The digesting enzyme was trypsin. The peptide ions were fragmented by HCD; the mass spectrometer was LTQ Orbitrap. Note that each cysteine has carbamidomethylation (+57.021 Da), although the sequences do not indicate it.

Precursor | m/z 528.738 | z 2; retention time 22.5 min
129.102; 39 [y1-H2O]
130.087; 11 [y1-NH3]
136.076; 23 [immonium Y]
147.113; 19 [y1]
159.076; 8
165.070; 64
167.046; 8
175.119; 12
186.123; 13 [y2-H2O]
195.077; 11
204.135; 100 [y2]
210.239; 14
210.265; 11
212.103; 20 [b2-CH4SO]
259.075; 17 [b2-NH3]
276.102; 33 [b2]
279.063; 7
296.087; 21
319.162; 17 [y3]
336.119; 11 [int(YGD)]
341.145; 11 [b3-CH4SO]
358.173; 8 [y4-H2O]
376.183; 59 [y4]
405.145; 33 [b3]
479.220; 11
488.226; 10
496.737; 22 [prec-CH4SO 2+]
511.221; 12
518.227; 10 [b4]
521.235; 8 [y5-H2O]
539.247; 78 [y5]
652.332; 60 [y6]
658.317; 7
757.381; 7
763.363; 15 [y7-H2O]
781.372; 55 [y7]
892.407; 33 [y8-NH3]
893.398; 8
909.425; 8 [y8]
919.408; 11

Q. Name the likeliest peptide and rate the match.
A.
1. M[Oxidation]QELYGDGK	near certain

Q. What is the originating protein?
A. 17S U2 SnRNP complex component HTATSF1 (HTATSF1, O43719), residues 18 to 26.